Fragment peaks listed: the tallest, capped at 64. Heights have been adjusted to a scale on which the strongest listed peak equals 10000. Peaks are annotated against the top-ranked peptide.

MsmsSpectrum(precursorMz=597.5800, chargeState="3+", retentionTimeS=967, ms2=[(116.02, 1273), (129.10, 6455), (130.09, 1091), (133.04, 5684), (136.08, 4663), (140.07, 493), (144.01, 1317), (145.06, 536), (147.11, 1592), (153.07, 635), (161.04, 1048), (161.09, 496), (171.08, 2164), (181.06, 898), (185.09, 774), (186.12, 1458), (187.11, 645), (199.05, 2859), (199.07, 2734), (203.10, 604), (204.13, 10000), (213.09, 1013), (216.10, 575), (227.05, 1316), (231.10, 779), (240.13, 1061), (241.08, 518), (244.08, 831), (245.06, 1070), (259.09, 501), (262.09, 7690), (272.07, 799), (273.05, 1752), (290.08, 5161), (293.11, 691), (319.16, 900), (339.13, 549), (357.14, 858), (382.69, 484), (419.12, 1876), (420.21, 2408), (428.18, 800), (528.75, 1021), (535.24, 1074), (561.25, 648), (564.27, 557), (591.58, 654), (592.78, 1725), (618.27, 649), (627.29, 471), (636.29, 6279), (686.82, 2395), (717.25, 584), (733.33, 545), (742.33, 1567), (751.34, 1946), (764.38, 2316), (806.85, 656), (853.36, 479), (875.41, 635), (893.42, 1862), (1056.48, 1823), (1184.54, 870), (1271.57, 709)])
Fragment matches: 129.10 (y1-18); 130.09 (y1-17); 133.04 (a1); 136.08 (imm Y); 145.06 (SG internal); 147.11 (y1); 186.12 (y2-18); 187.11 (y2-17); 203.10 (ET-28 internal); 204.13 (y2); 213.09 (ET-18 internal); 216.10 (SGA internal); 231.10 (ET internal); 241.08 (EE-18 internal); 259.09 (EE internal); 262.09 (a2); 272.07 (b2-18); 290.08 (b2); 293.11 (YE internal); 319.16 (y3); 382.69 (y7^2); 419.12 (b3); 420.21 (y4); 528.75 (y9^2); 535.24 (y5); 564.27 (y10^2); 591.58 (precursor-18^3); 592.78 (y11^2); 618.27 (y6-18); 627.29 (y12-18^2); 636.29 (y6); 686.82 (y13^2); 717.25 (b7-18); 742.33 (y14-18^2); 751.34 (y14^2); 764.38 (y7); 806.85 (y15-18^2); 875.41 (y8-18); 893.42 (y8); 1056.48 (y9); 1184.54 (y11); 1271.57 (y12)
Likeliest peptide: C(+57.02)EETSGAYEKTDTDGK (prob. 90%)
Monoisotopic mass: 1789.7312 Da; Explained intensity: 77%; Cleavages seen: 14 of 15; Taxon: Homo sapiens; Observed mass: 1789.718 Da

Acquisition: The sample originates from Homo sapiens. Recorded for this sample: material: urine; clinical group: healthy; extract: protein fraction (ultrafiltration retentate, digested); fraction: fraction 6; method: LC-MS/MS, Q Exactive. Fragmentation type: HCD.